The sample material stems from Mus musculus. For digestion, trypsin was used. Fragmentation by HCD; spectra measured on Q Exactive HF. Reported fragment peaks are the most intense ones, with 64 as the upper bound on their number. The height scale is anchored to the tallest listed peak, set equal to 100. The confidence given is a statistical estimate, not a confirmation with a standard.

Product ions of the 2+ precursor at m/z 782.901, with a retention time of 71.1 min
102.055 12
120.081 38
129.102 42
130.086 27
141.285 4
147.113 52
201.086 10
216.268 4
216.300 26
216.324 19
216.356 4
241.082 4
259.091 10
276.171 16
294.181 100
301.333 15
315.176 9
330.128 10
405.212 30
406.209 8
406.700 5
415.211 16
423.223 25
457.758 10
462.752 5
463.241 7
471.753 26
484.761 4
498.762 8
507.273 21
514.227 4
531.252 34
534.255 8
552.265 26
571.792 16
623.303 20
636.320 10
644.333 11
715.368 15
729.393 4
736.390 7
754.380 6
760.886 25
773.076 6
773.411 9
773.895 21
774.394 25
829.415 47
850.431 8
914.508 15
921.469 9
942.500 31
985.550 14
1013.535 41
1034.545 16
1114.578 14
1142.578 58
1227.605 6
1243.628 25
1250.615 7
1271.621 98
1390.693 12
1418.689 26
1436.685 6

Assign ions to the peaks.
y1 +K (147.113); y2 +F (294.181); y3 +E (423.223); y4 +E (552.265); y5 +A (623.303); y6 +L (736.390); y7 +N (850.431); y8 +A (921.469); y9 +I (1034.545); y11 +TD (1250.615); b3 +TGR (315.176); b5 +TD (531.252); b6 +I (644.333); b7 +A (715.368); b8 +N (829.415); b8^2+ (415.211); b9 +L (942.500); b9^2+ (471.753); b10 +A (1013.535); b10^2+ (507.273); b11 +E (1142.578); b11^2+ (571.792); b12 +E (1271.621); b12^2+ (636.320); b13 +F (1418.689); y1-H2O (129.102); y1-NH3 (130.086); y2-H2O (276.171); y3-H2O (405.212); y4-H2O (534.255); b5-NH3 (514.227); b8-H2O^2+ (406.209); b8-NH3^2+ (406.700); b9-H2O^2+ (462.752); b9-NH3^2+ (463.241); b10-NH3^2+ (498.762); a9 (914.508); a11 (1114.578); a12 (1243.628); a13 (1390.693); precursor-H2O^2+ (773.895); precursor-NH3^2+ (774.394); internal AE (201.086); internal EE-H2O (241.082); internal EE (259.091); internal AEE (330.128); imm(E) (102.055); imm(F) (120.081)

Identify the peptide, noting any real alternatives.
TGRTDIANLAEEFK (near certain, 99%)

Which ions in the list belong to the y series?
y1, y2, y3, y4, y5, y6, y7, y8, y9 and y11.

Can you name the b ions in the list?
b3, b5, b6, b7, b8, b9, b10, b11, b12 and b13.

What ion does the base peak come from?
The identity of the m/z 294.181 peak is y2: the last 2 residues (FK), charge 1+.

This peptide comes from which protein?
Aconitate hydratase, mitochondrial (Aco2, Q99KI0), residues 310 to 323.